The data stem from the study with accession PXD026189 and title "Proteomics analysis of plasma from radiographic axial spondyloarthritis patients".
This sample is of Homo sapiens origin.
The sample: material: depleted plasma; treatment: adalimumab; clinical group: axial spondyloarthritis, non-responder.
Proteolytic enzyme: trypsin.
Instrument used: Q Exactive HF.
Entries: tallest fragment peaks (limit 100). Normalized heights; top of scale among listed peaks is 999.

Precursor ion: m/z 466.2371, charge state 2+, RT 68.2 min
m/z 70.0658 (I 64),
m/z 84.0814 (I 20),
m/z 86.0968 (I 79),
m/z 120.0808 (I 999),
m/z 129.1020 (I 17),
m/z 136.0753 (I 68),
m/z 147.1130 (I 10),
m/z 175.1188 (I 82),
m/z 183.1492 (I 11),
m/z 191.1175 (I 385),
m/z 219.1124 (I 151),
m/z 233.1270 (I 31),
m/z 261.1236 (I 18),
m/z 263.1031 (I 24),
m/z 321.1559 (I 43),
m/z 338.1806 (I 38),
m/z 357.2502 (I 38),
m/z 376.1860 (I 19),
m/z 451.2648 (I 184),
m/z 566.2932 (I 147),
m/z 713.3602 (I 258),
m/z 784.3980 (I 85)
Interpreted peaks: y1 +R 175.1188, y2 +Y 338.1806, y3 +L 451.2648, y4 +N(+0.98) 566.2932, y5 +F 713.3602, y6 +A 784.3980, b2 +FA 219.1124, y2-NH3 321.1559, a2 191.1175, internal FN(+0.98) 263.1031, internal FN(+0.98)L 376.1860, immonium L/I 86.0968, immonium F 120.0808, immonium Y 136.0753
Putative peptide: FAFN(+0.98)LYR
Conf.: 99%
Modified residues: deamidation on N4 | Chemical formula: C46H62N10O11 | Theoretical neutral mass: 930.4600 Da | Explained intensity: 92% | Bond coverage: 6 of 6 | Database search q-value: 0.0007 | Neutral mass: 930.460 Da | Stretches of unproven order: none